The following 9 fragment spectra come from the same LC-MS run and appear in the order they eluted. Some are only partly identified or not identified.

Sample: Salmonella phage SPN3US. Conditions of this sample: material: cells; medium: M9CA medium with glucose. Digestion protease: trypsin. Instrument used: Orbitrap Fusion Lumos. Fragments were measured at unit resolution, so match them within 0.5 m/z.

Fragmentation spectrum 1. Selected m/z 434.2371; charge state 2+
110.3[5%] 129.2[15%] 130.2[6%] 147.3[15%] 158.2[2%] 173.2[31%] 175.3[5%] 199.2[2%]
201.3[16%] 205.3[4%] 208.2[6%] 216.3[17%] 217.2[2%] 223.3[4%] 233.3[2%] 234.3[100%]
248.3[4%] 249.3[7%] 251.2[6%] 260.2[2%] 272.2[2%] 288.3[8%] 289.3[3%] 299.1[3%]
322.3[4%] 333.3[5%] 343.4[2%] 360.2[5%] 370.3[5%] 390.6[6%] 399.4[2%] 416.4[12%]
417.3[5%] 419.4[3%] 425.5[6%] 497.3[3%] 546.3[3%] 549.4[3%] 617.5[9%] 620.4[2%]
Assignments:
147.3,y1
248.3,y2
617.5,y6
251.2,b2
322.3,b3
549.4,b5
620.4,b6
129.2,y1-18
416.4,y4-17
233.3,b2-18
223.3,a2
110.3,immonium H
Ranking:
1) (+26.02)-SHALNATK | 0.80
2) something else | 0.20

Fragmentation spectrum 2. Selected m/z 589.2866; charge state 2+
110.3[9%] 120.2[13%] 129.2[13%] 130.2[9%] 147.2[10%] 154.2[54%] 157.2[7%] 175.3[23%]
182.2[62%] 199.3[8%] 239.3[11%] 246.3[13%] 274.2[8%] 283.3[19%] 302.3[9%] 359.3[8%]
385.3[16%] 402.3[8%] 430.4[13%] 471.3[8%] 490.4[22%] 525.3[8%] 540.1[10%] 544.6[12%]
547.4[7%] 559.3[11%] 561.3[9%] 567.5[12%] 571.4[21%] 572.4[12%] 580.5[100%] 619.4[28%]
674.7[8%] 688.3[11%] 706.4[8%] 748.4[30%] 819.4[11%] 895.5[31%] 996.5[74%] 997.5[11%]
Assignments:
175.3,y1
246.3,y2
359.3,y3
490.4,y4
619.4,y5
748.4,y6
895.5,y7
525.3,y9^2+
283.3,b3
430.4,b4
559.3,b5
688.3,b6
819.4,b7
157.2,y1-18
182.2,b2-18
402.3,a4
580.5,precursor-18^2+
120.2,immonium F
Ranking:
1) QAT(-18.01)FEEMIAR | 0.45
2) something else | 0.55

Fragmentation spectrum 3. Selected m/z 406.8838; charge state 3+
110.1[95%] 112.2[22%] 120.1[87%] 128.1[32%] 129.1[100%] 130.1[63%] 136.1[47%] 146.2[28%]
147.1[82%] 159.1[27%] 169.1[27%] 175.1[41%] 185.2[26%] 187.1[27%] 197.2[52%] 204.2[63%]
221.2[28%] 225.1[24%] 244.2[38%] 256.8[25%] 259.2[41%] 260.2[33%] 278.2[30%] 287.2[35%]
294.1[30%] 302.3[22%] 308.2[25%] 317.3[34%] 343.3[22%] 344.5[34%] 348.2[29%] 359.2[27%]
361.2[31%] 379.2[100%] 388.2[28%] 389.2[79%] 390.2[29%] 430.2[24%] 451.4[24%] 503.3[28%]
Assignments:
147.1,y1
204.2,y2
317.3,y3
159.1,y3^2+
388.2,y4
503.3,y5
287.2,b2
359.2,b6^2+
187.1,y2-17
112.2,a1
259.2,a2
120.1,immonium F
Ranking:
1) (+26.02)-IFKDDADALGK | 0.85
2) something else | 0.15

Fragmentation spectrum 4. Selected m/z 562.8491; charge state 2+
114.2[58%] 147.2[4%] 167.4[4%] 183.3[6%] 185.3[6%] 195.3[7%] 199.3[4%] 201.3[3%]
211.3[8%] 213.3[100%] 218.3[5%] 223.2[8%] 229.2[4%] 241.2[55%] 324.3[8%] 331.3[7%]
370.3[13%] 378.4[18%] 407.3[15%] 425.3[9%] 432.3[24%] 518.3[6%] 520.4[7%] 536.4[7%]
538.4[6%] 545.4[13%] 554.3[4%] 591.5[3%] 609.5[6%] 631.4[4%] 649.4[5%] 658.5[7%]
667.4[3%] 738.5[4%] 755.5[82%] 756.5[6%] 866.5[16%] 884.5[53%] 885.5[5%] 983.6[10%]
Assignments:
147.2,y1
218.3,y2
331.3,y3
432.3,y4
545.4,y5
658.5,y6
755.5,y7
378.4,y7^2+
884.5,y8
983.6,y9
241.2,b2
370.3,b3
201.3,y2-17
738.5,y7-17
866.5,y8-18
223.2,b2-18
114.2,a1
213.3,a2
756.5,y7 M+1
885.5,y8 M+1
Ranking:
1) (+42.01)-VVEPLITLAK | 0.85
2) something else | 0.15

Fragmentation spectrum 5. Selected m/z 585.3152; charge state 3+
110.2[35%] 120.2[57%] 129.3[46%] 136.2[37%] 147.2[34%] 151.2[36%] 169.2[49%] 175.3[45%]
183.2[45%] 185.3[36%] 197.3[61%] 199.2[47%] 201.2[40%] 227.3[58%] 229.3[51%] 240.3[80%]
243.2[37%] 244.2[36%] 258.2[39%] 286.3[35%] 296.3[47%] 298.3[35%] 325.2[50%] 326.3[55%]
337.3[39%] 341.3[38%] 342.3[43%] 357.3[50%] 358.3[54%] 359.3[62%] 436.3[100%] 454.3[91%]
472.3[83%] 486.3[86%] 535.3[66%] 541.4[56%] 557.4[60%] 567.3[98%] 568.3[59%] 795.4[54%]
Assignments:
147.2,y1
454.3,y3
795.4,y6
240.3,b2
337.3,b3
436.3,b4
535.3,b5 or y4-18
120.2,immonium F
Ranking:
1) (+26.02)-VNPVVPEVVNQVC(+57.02)FK | 0.90

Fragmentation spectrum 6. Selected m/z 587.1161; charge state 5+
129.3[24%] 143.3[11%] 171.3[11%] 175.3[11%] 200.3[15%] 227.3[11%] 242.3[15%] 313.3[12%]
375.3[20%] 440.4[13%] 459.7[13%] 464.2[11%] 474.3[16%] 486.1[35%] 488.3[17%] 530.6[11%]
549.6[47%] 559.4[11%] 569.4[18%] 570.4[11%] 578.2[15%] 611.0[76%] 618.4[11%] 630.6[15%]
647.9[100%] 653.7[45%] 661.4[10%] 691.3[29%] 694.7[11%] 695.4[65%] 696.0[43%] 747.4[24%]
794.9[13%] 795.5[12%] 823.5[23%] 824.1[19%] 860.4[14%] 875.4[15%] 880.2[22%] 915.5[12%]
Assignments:
175.3,y1
695.4,y11^2+
794.9,y13^2+
530.6,y13^3+
823.5,y14^2+
549.6,y14^3+
915.5,y16^2+
611.0,y16^3+
653.7,y17^3+
691.3,y18^3+
618.4,b5
747.4,b6
860.4,b7
630.6,b17^3+
Ranking:
1) M(+15.99)TLQQEIIQALGAKPHINPEEEIRR as its M+1 isotope | 0.99

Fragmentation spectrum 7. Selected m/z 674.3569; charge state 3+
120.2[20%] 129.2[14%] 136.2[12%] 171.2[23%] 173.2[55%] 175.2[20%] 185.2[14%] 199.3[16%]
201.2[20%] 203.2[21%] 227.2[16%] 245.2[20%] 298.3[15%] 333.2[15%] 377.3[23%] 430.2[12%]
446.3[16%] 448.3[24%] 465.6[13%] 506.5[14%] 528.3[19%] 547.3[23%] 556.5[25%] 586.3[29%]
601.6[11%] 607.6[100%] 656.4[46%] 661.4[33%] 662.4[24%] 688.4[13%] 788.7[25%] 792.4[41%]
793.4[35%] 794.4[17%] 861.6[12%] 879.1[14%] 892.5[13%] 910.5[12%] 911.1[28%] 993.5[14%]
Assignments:
175.2,y1
333.2,y3
446.3,y4
688.4,y6
788.7,y14^2+
910.5,y16^2+
607.6,y16^3+
201.2,b2
298.3,b3
556.5,y5-18
879.1,b16-18^2+
173.2,a2
120.2,immonium F
Ranking:
1) TVPM(+15.99)FNEALAELNKISAR as its M+1 isotope | 0.65
2) TVPM(+15.99)FNEALAELNKIASR as its M+1 isotope | 0.20
Different peptides fit this precursor.

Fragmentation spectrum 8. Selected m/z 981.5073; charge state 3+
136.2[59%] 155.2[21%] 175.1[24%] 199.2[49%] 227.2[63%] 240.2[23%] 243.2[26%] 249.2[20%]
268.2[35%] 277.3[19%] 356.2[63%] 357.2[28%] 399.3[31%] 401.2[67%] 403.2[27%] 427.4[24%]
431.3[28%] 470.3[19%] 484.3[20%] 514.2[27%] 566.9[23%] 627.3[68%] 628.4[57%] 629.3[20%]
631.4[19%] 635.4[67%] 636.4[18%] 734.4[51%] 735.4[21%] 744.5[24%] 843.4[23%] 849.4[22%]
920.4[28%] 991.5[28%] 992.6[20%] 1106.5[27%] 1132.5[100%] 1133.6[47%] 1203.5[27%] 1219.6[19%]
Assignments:
431.3,y4
401.2,b4
514.2,b5
243.2,y2-17
356.2,y3-18
843.4,a9
Ranking:
1) TLGELNGDADIRGTGNSVAALLGNSNGNLK as its M+1 isotope | 0.35
2) something else | 0.65

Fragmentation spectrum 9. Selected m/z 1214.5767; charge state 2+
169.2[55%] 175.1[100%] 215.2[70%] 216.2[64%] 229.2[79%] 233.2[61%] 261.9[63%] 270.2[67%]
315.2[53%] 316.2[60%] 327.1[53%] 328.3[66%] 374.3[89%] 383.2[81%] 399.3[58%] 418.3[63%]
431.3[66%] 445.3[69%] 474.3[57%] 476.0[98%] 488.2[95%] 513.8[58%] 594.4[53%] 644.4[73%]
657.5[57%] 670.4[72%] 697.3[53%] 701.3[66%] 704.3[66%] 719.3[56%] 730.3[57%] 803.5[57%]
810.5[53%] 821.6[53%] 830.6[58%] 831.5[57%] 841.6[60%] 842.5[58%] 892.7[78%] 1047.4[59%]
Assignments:
175.1,y1
445.3,y3
719.3,b7
270.2,b3-18
701.3,b7-18
Ranking:
1) TADSNDDMMILVVDDHPINRR as its M+1 isotope | 0.40
2) PEPRWMQERSWFGYTPGFR as its M+1 isotope | 0.20
3) something else | 0.40
Different peptides fit this precursor.